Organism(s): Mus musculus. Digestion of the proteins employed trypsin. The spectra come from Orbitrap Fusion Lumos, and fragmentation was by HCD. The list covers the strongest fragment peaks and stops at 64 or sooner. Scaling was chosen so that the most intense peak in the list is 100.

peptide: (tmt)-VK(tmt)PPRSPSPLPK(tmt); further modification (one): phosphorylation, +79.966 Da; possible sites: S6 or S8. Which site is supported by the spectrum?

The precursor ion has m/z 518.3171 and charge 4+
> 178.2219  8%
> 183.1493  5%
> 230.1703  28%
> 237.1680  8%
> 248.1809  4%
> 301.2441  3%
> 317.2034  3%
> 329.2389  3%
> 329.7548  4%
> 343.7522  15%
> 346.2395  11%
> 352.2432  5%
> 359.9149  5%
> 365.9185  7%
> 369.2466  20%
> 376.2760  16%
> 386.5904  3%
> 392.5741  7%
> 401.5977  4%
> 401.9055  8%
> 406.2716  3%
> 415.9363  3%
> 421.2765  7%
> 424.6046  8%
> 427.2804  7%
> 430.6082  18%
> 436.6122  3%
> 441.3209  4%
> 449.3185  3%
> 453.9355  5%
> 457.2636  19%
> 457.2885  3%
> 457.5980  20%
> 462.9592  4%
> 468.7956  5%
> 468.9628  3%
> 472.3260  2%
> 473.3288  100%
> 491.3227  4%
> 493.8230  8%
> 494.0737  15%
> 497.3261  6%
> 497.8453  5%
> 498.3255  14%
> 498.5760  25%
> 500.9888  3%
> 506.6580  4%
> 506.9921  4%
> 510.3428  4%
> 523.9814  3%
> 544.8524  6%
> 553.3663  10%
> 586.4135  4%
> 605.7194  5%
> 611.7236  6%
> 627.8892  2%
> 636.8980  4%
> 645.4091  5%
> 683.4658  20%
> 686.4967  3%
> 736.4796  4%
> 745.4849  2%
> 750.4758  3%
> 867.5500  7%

A fit to b6(3+) at 401.9055 and y6 at 867.5500 is obtained with S6 and not with S8. S6 carries the modification: (tmt)-VK(tmt)PPRS(ph)PSPLPK(tmt).

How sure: secure, 98%
Peak labels:
y2: 473.33
tag ion: 230.17
y4: 683.47
y1: 376.28
b2(2+): 343.75
parent-H3PO4(4+)+i: 494.07
b5(3+): 346.24
b6-H3PO4(2+): 553.37
b6(3+): 401.91
parent-H3PO4(4+): 493.82
y2(2+): 237.17
y6: 867.55
b8-H3PO4(2+): 645.41
y3: 586.41
b5-NH3(2+): 510.34
b1: 329.24
b2: 686.50
b10-H3PO4(2+): 750.48
a1: 301.24